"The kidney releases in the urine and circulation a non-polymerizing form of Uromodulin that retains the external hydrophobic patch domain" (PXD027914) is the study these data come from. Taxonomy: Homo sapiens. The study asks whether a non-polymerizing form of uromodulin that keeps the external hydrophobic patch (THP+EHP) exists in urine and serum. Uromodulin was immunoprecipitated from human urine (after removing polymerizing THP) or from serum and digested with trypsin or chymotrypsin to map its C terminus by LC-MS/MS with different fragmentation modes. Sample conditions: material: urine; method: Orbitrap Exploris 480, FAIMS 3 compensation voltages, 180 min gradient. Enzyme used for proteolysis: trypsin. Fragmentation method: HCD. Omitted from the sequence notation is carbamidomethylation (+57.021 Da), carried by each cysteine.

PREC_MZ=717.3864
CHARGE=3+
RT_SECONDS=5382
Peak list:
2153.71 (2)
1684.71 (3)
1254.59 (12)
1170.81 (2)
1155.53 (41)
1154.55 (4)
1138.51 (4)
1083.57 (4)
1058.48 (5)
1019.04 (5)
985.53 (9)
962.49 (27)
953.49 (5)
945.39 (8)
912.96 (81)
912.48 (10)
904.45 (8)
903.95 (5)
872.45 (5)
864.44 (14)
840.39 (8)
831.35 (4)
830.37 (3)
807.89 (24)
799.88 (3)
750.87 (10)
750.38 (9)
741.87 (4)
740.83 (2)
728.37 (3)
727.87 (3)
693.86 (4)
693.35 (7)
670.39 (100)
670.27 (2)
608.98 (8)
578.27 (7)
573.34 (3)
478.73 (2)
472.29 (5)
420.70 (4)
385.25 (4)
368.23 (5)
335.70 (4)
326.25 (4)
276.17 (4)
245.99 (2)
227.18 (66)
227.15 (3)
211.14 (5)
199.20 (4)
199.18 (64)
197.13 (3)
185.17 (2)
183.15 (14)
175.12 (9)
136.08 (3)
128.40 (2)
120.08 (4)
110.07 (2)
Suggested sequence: IIVPLNN(+0.98)REN(+0.98)ISDPTSPLR
How sure: 0.70
Alternative assignments: IIVPLN(+0.98)NREN(+0.98)ISDPTSPLR (0.25)
The site of the modification is ambiguous.
Species: Homo sapiens
Neutral mass: 2149.137 Da
Peaks accounted for (best match): y1 (175.12); int(PL-CO) (183.15); int(VP) (197.13); a2 (199.18); int(PL) (211.14); b2 (227.18); b3 (326.25); y6^2 (335.70); y3-NH3 (368.23); y3 (385.25); y4 (472.29); y5 (573.34); y16^3 (608.98); y6 (670.39); y12^2 (693.35); y13-H2O^2 (741.87); y13^2 (750.87); y14^2 (807.89); y15^2 (864.44); y8 (872.45); y16-H2O^2 (903.95); y16-NH3^2 (904.45); y16^2 (912.96); y17-H2O^2 (953.49); y17^2 (962.49); y9 (985.53); y18^2 (1019.04)